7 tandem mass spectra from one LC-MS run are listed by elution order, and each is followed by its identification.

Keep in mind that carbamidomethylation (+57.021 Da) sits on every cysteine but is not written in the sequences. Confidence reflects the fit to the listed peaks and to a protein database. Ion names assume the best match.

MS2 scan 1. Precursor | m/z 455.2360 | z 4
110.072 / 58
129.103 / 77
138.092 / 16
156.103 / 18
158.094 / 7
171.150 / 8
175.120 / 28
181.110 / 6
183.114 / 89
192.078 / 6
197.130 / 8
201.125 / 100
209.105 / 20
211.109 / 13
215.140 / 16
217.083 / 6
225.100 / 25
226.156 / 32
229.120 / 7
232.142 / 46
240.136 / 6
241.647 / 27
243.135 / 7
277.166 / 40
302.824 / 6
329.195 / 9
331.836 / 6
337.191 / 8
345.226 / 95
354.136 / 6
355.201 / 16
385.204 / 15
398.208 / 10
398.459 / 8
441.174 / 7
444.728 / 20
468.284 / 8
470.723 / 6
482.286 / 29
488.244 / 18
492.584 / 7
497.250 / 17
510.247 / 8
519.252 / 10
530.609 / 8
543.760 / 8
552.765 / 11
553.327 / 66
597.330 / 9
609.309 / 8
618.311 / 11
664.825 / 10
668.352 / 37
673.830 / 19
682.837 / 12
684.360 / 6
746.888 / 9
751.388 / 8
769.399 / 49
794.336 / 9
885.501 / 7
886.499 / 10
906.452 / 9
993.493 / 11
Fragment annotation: y1 175.120, y2 232.142, y3 345.226, y4 482.286, y4++ 241.647, y5 553.327, y5++ 277.166, y6 668.352, y7 769.399, y7++ 385.204, y8 906.452, y8+++ 302.824, y9 993.493, y9++ 497.250, y9+++ 331.836, y11++ 618.311, y12++ 682.837, y13++ 746.888, y14+++ 530.609, y14++++ 398.208, b2 229.120, y1-NH3 158.094, y7-H2O 751.388, y8-H2O++ 444.728, y9-H2O++ 488.244, y10-H2O++ 552.765, y11-H2O++ 609.309, y12-H2O++ 673.830, b2-H2O 211.109, a2 201.125, internal-AH-CO 181.110, internal-VP 197.130, internal-AH 209.105, internal-EL-CO 215.140, internal-ES 217.083, internal-SH 225.100, internal-PK 226.156, internal-EL 243.135, internal-PKE-H2O 337.191, internal-PKE 355.201, internal-SHTD 441.174, internal-PKEL 468.284, internal-PKELE 597.330, internal-PKELES 684.360, immonium H 110.072, y14++++ isotope 398.459
Match: Q(deam)VPKELESHTDAHLGR
Match probability: 0.99
Molecular formula: C77H124N24O27 | Bond coverage: 13 of 15 | Protein match: Calpain-8 (CAPN8, A6NHC0) | Precursor neutral mass: 1816.915 Da

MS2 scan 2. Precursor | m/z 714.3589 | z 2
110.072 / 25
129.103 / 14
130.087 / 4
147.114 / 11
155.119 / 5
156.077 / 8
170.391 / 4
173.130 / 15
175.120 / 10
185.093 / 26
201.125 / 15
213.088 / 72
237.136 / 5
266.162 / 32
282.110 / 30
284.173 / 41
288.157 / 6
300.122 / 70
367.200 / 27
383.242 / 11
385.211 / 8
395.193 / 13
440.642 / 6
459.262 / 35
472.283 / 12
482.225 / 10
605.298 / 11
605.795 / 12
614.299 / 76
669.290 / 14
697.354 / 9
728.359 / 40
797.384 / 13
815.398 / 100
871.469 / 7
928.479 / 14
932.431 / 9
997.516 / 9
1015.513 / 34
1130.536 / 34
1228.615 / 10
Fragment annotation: y1 147.114, y2 284.173, y3 383.242, y6 728.359, y7 815.398, y8 928.479, y9 1015.513, y10 1130.536, y11++ 614.299, b2 201.125, y1-H2O 129.103, y1-NH3 130.087, y2-H2O 266.162, y7-H2O 797.384, y11-H2O++ 605.298, b4-H2O 395.193, b5-H2O 482.225, a2 173.130, internal-SP 185.093, internal-PD 213.088, internal-VH 237.136, internal-SPD-H2O 282.110, internal-SLS 288.157, internal-SPD 300.122, immonium H 110.072, y11-H2O++ isotope 605.795
Match: LSPDSLSSEEVHK
Match probability: 0.99
Molecular formula: C60H98N16O24 | Bond coverage: 9 of 12 | Protein match: Calpain-8 (CAPN8, A6NHC0) | Precursor neutral mass: 1426.703 Da

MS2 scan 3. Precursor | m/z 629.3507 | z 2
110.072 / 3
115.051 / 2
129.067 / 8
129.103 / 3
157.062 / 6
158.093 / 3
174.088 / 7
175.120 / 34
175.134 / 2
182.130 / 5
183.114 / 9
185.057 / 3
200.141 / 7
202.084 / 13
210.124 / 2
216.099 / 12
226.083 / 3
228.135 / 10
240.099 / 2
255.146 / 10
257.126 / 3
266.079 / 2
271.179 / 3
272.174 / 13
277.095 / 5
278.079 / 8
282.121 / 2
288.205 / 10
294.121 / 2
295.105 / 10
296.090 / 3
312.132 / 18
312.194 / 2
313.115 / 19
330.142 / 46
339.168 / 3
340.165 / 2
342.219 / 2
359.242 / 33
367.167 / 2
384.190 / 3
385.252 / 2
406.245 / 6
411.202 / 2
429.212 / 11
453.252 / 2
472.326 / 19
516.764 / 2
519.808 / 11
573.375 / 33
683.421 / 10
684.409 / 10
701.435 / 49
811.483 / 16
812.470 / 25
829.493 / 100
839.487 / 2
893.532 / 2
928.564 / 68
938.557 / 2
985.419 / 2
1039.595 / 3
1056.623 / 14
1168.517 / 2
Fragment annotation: y1 175.120, y2 288.205, y3 359.242, y4 472.326, y5 573.375, y6 701.435, y7 829.493, y8 928.564, y9 1056.623, b2 202.084, b3 330.142, b4 429.212, y1-NH3 158.093, y2-NH3 271.179, y3-NH3 342.219, y6-H2O 683.421, y6-NH3 684.409, y7-H2O 811.483, y7-NH3 812.470, y7-H2O++ 406.245, y9-NH3 1039.595, y9-H2O++ 519.808, b2-NH3 185.057, b3-H2O 312.132, b3-NH3 313.115, b4-H2O 411.202, a2 174.088, internal-QV-CO 200.141, internal-SQ 216.099, internal-QV 228.135, internal-QQ 257.126
Match: NSQVQQTIALR
Match probability: 0.99
Molecular formula: C52H92N18O18 | Bond coverage: 9 of 10 | Protein match: Calpain-8 (CAPN8, A6NHC0) | Precursor neutral mass: 1256.687 Da

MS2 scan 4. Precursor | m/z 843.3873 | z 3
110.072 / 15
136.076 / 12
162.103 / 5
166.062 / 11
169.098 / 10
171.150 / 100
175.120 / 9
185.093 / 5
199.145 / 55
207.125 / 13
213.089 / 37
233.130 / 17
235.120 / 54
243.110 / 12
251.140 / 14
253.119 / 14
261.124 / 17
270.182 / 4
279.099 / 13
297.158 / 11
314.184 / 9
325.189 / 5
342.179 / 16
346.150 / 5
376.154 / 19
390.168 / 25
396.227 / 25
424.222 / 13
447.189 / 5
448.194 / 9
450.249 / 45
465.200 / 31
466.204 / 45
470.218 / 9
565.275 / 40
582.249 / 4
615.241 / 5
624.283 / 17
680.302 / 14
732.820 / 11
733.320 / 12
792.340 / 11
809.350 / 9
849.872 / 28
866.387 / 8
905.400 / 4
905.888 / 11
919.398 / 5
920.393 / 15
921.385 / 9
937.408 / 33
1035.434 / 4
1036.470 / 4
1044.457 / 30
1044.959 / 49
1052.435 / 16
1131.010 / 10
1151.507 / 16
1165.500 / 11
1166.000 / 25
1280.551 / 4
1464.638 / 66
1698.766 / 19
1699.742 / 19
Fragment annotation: y1 175.120, y3 450.249, y4 565.275, y5 680.302, y6 809.350, y7 937.408, y8 1052.435, y9 1151.507, y10 1280.551, y12 1464.638, y12++ 732.820, y14 1698.766, y14++ 849.872, y17++ 1044.457, y20++ 1165.500, b2 199.145, b3 270.182, y7-H2O 919.398, y13-H2O++ 792.340, y15-H2O++ 905.400, y15-NH3++ 905.888, b5-NH3 424.222, a2 171.150, internal-PS 185.093, internal-PH-CO 207.125, internal-PY-CO 233.130, internal-PH 235.120, internal-AGN 243.110, internal-PY 261.124, internal-VAGN 342.179, internal-PYE 390.168, internal-PYEPH 624.283, immonium H 110.072, immonium Y 136.076, y12++ isotope 733.320, y17++ isotope 1044.959, y20++ isotope 1166.000
Match: VVAGNPYEPHPSEVDQEDDQFR
Match probability: 0.99
Molecular formula: C109H158N30O40 | Bond coverage: 14 of 21 | Protein match: Calpain-8 (CAPN8, A6NHC0) | Precursor neutral mass: 2527.140 Da

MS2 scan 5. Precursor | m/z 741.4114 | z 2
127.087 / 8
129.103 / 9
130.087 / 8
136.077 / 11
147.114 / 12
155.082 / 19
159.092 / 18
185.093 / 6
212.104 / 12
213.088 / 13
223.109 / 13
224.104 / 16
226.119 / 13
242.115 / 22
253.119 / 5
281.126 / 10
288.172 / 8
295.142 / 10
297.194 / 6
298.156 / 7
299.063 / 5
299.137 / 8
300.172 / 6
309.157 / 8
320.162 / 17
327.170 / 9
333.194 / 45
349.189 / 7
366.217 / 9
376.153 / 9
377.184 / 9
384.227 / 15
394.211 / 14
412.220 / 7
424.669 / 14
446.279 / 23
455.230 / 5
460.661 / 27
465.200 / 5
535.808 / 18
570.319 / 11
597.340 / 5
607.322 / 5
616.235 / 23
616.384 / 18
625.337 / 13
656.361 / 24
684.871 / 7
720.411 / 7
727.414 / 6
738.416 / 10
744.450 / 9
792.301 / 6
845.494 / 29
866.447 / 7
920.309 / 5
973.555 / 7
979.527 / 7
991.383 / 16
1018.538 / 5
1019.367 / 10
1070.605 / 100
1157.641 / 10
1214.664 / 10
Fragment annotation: y1 147.114, y2 333.194, y3 446.279, y5 616.384, y6 744.450, y7 845.494, y8 973.555, y9 1070.605, y9++ 535.808, y10 1157.641, y11 1214.664, y12++ 656.361, y13++ 684.871, b5 412.220, b9 866.447, y1-H2O 129.103, y1-NH3 130.087, y6-NH3 727.414, y10-H2O++ 570.319, b5-H2O 394.211, b11-H2O 1018.538, a5 384.227, internal-GP-CO 127.087, internal-GP 155.082, internal-SP 185.093, internal-GPG 212.104, internal-PGS-H2O 224.104, internal-PQ 226.119, internal-PGS 242.115, internal-GPGS 299.137, internal-IW 300.172, internal-PQT-H2O 309.157, internal-PQT 327.170, internal-PQTQ 455.230, internal-PQTQGI 625.337, immonium W 159.092
Match: LGPGSPQTQGIIWK
Match probability: 0.99
Molecular formula: C68H108N18O19 | Bond coverage: 12 of 13 | Protein match: Calpain-8 (CAPN8, A6NHC0) | Precursor neutral mass: 1480.808 Da

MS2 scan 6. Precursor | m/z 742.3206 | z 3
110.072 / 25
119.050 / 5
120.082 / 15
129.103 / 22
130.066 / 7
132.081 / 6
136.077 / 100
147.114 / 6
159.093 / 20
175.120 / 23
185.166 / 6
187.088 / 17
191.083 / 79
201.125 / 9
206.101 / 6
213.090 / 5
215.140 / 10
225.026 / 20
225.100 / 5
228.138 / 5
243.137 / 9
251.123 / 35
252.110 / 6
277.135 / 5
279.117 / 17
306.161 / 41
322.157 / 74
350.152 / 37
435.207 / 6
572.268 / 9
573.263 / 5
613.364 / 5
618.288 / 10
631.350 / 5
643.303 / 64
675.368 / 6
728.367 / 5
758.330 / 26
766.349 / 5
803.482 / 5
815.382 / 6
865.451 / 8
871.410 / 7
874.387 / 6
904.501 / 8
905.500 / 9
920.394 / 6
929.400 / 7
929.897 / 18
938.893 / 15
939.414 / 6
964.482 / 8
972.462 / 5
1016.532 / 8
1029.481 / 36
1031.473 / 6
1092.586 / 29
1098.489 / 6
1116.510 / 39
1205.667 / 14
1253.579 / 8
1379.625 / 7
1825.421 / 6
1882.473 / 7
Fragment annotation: y1 175.120, y2 306.161, y3 435.207, y4 572.268, y5 643.303, y5++ 322.157, y6 758.330, y7 871.410, y8 972.462, y9 1029.481, y10 1116.510, y11 1253.579, b2 350.152, y11-H2O++ 618.288, y16-H2O++ 929.400, y16-NH3++ 929.897, internal-TI 215.140, internal-HS 225.100, internal-NH 252.110, immonium H 110.072, immonium Y 136.077, immonium W 159.093
Match: YWETDYNHSGTIDAHEMR
Match probability: 0.99
Molecular formula: C96H133N27O33S | Bond coverage: 12 of 17 | Protein match: Calpain-8 (CAPN8, A6NHC0) | Precursor neutral mass: 2223.940 Da

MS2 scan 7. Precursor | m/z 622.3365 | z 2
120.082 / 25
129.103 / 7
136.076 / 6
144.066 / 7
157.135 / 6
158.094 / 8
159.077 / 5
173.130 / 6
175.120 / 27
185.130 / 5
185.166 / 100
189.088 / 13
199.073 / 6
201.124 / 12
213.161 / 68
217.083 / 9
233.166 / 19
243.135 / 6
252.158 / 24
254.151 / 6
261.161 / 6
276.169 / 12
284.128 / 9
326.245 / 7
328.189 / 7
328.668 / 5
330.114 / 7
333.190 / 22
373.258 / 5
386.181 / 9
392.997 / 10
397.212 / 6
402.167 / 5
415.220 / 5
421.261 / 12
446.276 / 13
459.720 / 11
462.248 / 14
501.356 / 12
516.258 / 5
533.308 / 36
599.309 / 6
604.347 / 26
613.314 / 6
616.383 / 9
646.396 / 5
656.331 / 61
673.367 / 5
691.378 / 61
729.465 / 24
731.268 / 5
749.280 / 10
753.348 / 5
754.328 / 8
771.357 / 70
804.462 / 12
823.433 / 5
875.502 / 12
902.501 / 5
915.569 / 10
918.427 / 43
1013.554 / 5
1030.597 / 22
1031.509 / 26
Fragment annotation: y1 175.120, y2 276.169, y3 462.248, y4 599.309, y5 656.331, y5++ 328.668, y6 771.357, y6++ 386.181, y7 918.427, y7++ 459.720, y8 1031.509, y8++ 516.258, b2 213.161, b3 326.245, y1-NH3 158.094, y6-H2O 753.348, y6-NH3 754.328, a2 185.166, internal-LF-CO 233.166, internal-LF 261.161, immonium F 120.082
Match: LVLFN(deam)GHWTR
Match probability: 0.99
Molecular formula: C59H86N16O14 | Bond coverage: 8 of 9 | Protein match: Calpain-8 (CAPN8, A6NHC0) | Precursor neutral mass: 1242.658 Da
Probably mixed in: DTMSDQALEALSASLGTR [z=3] - b2 217.083, y3 333.190, y4 446.276, y5 533.308, y6 604.347, y7 691.378, b7 749.280, y8 804.462, y9 875.502

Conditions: Taxonomy: Homo sapiens. Spectra were acquired by HCD fragmentation.